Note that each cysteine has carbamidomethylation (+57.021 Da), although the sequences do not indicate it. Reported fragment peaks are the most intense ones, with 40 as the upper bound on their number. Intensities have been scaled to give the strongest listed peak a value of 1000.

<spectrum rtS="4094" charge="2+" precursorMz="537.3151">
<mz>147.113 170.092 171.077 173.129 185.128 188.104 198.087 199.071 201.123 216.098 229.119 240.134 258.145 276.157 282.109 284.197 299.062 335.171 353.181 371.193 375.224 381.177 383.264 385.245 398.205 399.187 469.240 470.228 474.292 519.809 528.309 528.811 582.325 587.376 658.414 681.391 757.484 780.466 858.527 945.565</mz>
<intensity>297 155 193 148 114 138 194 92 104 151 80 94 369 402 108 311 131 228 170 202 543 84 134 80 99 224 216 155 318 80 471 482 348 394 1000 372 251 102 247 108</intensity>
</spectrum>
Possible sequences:
#1 QSTVALVVEK (confidence 99%)
Modified residues: none | Precursor mass error: +2.6 ppm | Backbone bonds with an ion: 9 of 9 | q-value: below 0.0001 | Protein match: ATP synthase subunit alpha (atpA, Q6MGM5) | Organism: Bdellovibrio bacteriovorus | Neutral mass: 1072.616 Da
Peak assignments: 147.113 y_1, 173.129 internal TV-CO, 185.128 internal AL, 188.104 a_2, 198.087 b_2-H2O, 199.071 b_2-NH3, 201.123 internal TV, 216.098 b_2, 229.119 internal VE, 258.145 y_2-H2O, 276.157 y_2, 284.197 internal VAL, 375.224 y_3, 383.264 internal VALV, 385.245 internal TVAL, 398.205 b_4-H2O, 399.187 b_4-NH3, 469.240 b_5-H2O, 470.228 b_5-NH3, 474.292 y_4, 528.309 p-H2O++, 528.811 p-H2O++ isotope, 582.325 b_6-H2O, 587.376 y_5, 658.414 y_6, 681.391 b_7-H2O, 757.484 y_7, 780.466 b_8-H2O, 858.527 y_8, 945.565 y_9

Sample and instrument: Proteolytic enzyme: trypsin. The fragments were produced by HCD.